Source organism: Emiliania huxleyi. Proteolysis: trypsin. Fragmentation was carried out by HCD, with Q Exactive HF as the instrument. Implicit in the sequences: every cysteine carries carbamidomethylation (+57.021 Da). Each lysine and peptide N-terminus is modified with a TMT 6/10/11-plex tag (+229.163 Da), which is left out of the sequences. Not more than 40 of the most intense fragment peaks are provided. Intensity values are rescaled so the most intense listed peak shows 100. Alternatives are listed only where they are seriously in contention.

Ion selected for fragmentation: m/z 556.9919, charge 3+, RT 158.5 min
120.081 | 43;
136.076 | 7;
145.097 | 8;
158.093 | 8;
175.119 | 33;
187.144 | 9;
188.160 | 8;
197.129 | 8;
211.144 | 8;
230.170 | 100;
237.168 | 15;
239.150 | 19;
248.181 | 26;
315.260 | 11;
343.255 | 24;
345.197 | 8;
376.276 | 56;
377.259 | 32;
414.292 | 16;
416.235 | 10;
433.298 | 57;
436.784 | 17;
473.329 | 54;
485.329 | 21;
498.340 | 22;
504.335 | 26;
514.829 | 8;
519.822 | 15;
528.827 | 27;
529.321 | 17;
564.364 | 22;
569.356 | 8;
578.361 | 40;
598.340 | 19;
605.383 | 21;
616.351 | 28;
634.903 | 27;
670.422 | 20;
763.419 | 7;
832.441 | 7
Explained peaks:
y(1) +K	376.276
y(2) +G	433.298
y(3) +A	504.335
y(4) +T	605.383
b(2) +EG	416.235
b(3) +I	529.321
b(4) +S	616.351
b(5) +F	763.419
b(4)-H2O	598.340
b(6)-H2O	832.441
imm. F	120.081
cleaved tag	230.170
Hits:
* EGISFSTITAGK, 99%
Molecular formula: C69[13C]8H127N15[15N]2O23
Cleavages seen: 8 of 11
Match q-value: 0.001
Neutral mass: 1667.954 Da
Order not shown by the fragments: E1-G2, S6-I8